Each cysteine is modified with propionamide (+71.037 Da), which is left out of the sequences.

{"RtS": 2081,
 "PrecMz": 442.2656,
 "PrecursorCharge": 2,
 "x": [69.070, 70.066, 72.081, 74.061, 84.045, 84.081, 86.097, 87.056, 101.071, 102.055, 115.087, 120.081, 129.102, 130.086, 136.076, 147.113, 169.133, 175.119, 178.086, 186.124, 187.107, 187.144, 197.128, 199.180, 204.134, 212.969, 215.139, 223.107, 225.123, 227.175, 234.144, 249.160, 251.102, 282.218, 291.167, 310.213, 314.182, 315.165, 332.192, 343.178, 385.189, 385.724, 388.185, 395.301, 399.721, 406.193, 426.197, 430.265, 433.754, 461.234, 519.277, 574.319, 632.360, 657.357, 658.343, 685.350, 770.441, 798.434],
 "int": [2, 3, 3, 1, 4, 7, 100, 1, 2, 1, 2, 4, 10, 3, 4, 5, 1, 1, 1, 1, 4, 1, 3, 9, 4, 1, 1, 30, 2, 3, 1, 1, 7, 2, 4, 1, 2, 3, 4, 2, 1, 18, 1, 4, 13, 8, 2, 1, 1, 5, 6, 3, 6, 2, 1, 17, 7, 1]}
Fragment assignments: 147.113 (y1 +K), 204.134 (y2 +G), 332.192 (y3 +Q), 461.234 (y4 +E), 574.319 (y5 +L), 657.357 (y6 +T[Dehydrated]), 770.441 (y7 +I), 385.724 (y7++), 227.175 (b2 +LI), 310.213 (b3 +T[Dehydrated]), 129.102 (y1-H2O), 130.086 (y1-NH3), 186.124 (y2-H2O), 187.107 (y2-NH3), 314.182 (y3-H2O), 315.165 (y3-NH3), 199.180 (a2), 282.218 (a3), 433.754 (parent-NH3++), 169.133 (int. IT[Dehydrated]-CO), 197.128 (int. IT[Dehydrated]), 84.045 (immonium E-H2O), 84.081 (immonium K-NH3), 86.097 (immonium L/I), 101.071 (immonium Q), 102.055 (immonium E)
Top candidate: LIT[Dehydrated]LEQGK [90%]
Calculated mass: 882.5175 Da | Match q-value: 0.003 | Order not fixed by the main ion series: none

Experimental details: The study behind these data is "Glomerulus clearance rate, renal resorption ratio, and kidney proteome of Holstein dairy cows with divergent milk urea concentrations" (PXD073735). The sample under study is from Bos taurus. The study asks why Holstein dairy cows with high milk urea concentrations have lower renal clearance of urea, uric acid and creatinine. It compares renal clearance and the kidney cortex and medulla proteome of 9 high-milk-urea cows with 9 low-milk-urea cows kept on the same diet. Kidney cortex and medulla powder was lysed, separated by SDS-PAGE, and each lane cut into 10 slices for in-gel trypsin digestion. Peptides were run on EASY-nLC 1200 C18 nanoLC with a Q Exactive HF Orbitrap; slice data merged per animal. Enzyme: trypsin. Instrument of acquisition: Q Exactive HF.